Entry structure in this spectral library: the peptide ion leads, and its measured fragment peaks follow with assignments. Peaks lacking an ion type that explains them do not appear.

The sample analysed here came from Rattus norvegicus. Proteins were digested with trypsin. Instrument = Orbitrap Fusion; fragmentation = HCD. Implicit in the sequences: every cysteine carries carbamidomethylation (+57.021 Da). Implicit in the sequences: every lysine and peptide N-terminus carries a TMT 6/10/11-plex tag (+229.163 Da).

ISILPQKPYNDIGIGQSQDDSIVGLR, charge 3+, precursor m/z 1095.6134
(158.0921,47) = y1-NH3
(173.1282,64) = int. SI-CO
(175.1187,152) = y1
(201.1231,47) = int. SI
(226.1182,39) = int. PQ
(230.1698,999) = whole tag
(315.2592,194) = a1
(328.1978,67) = y3-NH3
(343.2542,207) = b1
(345.2243,62) = y3
(402.2918,56) = a2
(412.2758,71) = b2-H2O
(427.2662,43) = y4-NH3
(430.2864,529) = b2
(444.2926,37) = y4
(490.1930,80) = int. PYND
(515.3755,146) = a3
(525.3599,89) = b3-H2O
(543.3704,340) = b3
(583.3766,93) = int. PQK
(619.9155,60) = b7²⁺
(628.4592,39) = a4
(644.4087,357) = y6
(656.4543,238) = b4
(759.4351,176) = y7
(864.5080,115) = b11²⁺
(1089.5529,37) = y10
(1274.6320,52) = y12
(1557.8206,40) = y15
P(correct): 0.99

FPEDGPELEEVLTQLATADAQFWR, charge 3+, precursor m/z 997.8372
(159.0914,70) = imm W
(175.1187,282) = y1
(197.1281,82) = int. LT-H2O
(215.1387,92) = int. LT
(227.1024,180) = int. PE
(230.1132,133) = int. TQ
(230.1699,371) = whole tag
(241.0816,99) = int. EE-H2O
(243.1336,162) = int. EL
(259.0923,139) = int. EE
(344.1716,131) = y2-NH3
(349.2437,86) = a1
(359.1555,68) = int. ATAD
(361.1982,122) = y2
(372.1767,87) = int. ELE
(377.2391,357) = b1
(491.2400,75) = y3-NH3
(508.2667,112) = y3
(603.3339,199) = b3
(707.3618,612) = y5
(718.3608,640) = b4
(757.3716,117) = b5-H2O
(775.3826,598) = b5
(822.3885,163) = y6
(893.4258,135) = y7
(973.4832,129) = a7
(983.4668,96) = b7-H2O
(994.4733,251) = y8
(1001.4774,999) = b7
(1065.5100,335) = y9
(1114.5613,239) = b8
(1178.5940,145) = y10
(1243.6046,161) = b9
(1372.6477,235) = b10
P(correct): 0.99

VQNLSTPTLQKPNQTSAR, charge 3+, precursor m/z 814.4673
(175.1189,196) = y1
(199.1078,61) = int. TP
(212.1029,73) = int. PN
(230.1702,999) = whole tag
(243.1089,138) = int. QN
(301.2439,225) = a1
(329.2388,377) = b1
(333.1894,63) = y3
(340.1621,62) = int. PNQ
(356.1932,60) = int. QNL
(434.2357,53) = y4
(440.2499,56) = int. PTLQ
(457.2980,231) = b2
(543.3465,105) = a3
(562.2946,76) = y5
(571.3411,526) = b3
(656.4297,127) = a4
(684.4256,243) = b4
(753.4478,114) = b5-H2O
(771.4578,179) = b5
(773.3901,464) = y7
(785.4506,131) = y12²⁺
(797.5117,81) = int. PTLQK
(835.0099,69) = b11²⁺
(872.5051,173) = b6
(1070.6068,65) = b8
(1113.6230,69) = y8-NH3
(1130.6464,124) = y8
(1241.6755,55) = y9-NH3
(1258.7078,77) = y9
(1472.8484,53) = y11
(1569.8907,107) = y12
P(correct): 0.99

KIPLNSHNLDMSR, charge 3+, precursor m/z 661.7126
(158.0922,109) = y1-NH3
(175.1187,321) = y1
(225.0977,91) = int. SH
(230.1698,999) = whole tag
(245.1241,97) = y2-NH3
(294.2173,624) = b1²⁺
(350.7597,438) = b2²⁺
(393.1911,667) = y3
(455.8274,158) = b4²⁺
(508.2173,109) = y4
(512.8494,364) = b5²⁺
(556.3653,255) = b6²⁺
(559.4324,156) = a1
(587.4276,390) = b1
(621.3017,110) = y5
(624.8953,104) = b7²⁺
(672.5161,86) = a2
(700.5117,171) = b2
(718.3171,86) = y6-NH3
(735.3443,290) = y6
(872.4026,159) = y7
(959.4341,130) = y8
(1024.6897,83) = b5
(1073.4758,149) = y9
(1283.6115,347) = y11
P(correct): 0.99

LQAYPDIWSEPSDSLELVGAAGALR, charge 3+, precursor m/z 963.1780
(136.0756,138) = imm Y
(157.0971,188) = int. VG
(159.0916,468) = imm W
(175.1189,258) = y1
(185.0920,500) = int. PS
(213.0869,357) = int. PD
(230.1701,682) = whole tag
(300.1190,196) = int. PSD
(343.2545,255) = b1
(387.1512,166) = int. PSDS
(416.2618,131) = y4
(471.3130,513) = b2
(487.2987,129) = y5
(514.3552,179) = a3
(542.3502,847) = b3
(615.3569,485) = y7
(677.4186,322) = a4
(705.4131,910) = b4
(714.4254,242) = y8
(827.5094,262) = y9
(917.4921,999) = b6
(956.5512,214) = y10
(1030.5759,280) = b7
(1156.6615,181) = y12
(1455.7773,257) = y15
P(correct): 0.99

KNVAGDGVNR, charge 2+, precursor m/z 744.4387
(158.0923,48) = y1-NH3
(175.1187,201) = y1
(230.1698,226) = whole tag
(272.1351,152) = y2-NH3
(428.2253,70) = y4-NH3
(445.2515,999) = y4
(522.3165,237) = b6²⁺
(550.8281,179) = b7²⁺
(559.4333,70) = a1
(560.2787,33) = y5
(587.4282,84) = b1
(600.3636,36) = b8²⁺
(617.2997,39) = y6
(657.3810,63) = b9²⁺
(688.3369,56) = y7
(701.4717,107) = b2
(735.4325,56) = precursor-H2O²⁺
(735.9253,183) = precursor-NH3²⁺
(772.5463,72) = a3
(787.4076,31) = y8
(800.5394,75) = b3
(871.5760,62) = b4
(884.4246,37) = y9-NH3
(901.4498,75) = y9
(1043.6260,331) = b6
(1100.6514,39) = b7
P(correct): 0.99